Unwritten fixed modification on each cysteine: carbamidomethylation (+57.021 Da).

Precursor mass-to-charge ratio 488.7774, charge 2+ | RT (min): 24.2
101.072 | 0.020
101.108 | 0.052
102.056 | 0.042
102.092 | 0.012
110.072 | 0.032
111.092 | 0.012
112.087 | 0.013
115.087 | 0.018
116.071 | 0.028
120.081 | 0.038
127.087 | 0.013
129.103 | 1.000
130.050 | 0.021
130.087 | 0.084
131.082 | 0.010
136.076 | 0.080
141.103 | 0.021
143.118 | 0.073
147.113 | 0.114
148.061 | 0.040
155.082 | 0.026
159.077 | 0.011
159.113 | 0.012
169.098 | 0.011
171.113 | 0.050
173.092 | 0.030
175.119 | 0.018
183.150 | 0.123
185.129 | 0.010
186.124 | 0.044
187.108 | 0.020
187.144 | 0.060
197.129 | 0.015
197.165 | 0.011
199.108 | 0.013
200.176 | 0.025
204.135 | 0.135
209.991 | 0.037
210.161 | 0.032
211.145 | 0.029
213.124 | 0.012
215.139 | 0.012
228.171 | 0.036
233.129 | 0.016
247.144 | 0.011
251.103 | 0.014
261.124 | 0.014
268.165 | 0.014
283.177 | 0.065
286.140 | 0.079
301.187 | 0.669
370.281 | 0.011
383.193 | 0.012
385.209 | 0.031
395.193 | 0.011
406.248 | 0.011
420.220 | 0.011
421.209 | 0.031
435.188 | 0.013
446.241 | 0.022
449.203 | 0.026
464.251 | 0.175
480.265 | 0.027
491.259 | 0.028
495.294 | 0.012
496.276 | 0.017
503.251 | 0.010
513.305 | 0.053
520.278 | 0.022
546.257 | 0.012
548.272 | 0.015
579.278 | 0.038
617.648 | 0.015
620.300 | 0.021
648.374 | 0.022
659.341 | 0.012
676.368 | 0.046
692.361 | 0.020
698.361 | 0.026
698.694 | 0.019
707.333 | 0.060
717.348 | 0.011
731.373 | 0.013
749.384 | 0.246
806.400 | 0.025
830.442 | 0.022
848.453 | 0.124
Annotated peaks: 147.113 y1 +K; 204.135 y2 +G; 301.187 y3 +P; 464.251 y4 +Y; 579.278 y5 +D; 692.361 y6 +I; 749.384 y7 +G; 848.453 y8 +V; 228.171 b2 +KV; 513.305 b5 +GID; 676.368 b6 +Y; 830.442 b8 +PG; 129.103 y1-H2O; 130.087 y1-NH3; 186.124 y2-H2O; 187.108 y2-NH3; 283.177 y3-H2O; 446.241 y4-H2O; 731.373 y7-H2O; 210.161 b2-H2O; 211.145 b2-NH3; 268.165 b3-NH3; 495.294 b5-H2O; 496.276 b5-NH3; 659.341 b6-NH3; 101.108 a1; 200.176 a2; 648.374 a6; 480.265 parent-NH3++; 127.087 internal-PG-CO; 143.118 internal-GI-CO; 155.082 internal-PG; 171.113 internal-GI; 233.129 internal-YP-CO; 261.124 internal-YP; 286.140 internal-GID; 385.209 internal-VGID; 449.203 internal-GIDY; 136.076 imm(Y)
Suggested sequence: KVGIDYPGK (50%); KVGLDYPGK (50%)
The I/L forms fit the peaks equally well.
Precursor neutral mass: 975.540 Da

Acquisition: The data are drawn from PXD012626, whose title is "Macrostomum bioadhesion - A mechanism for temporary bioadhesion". Taxon: Macrostomum lignano. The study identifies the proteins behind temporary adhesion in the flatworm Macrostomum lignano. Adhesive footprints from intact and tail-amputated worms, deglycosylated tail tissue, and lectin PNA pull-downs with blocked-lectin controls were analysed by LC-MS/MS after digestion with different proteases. Digest: Lys-N. Instrument and fragmentation method: Q Exactive, HCD.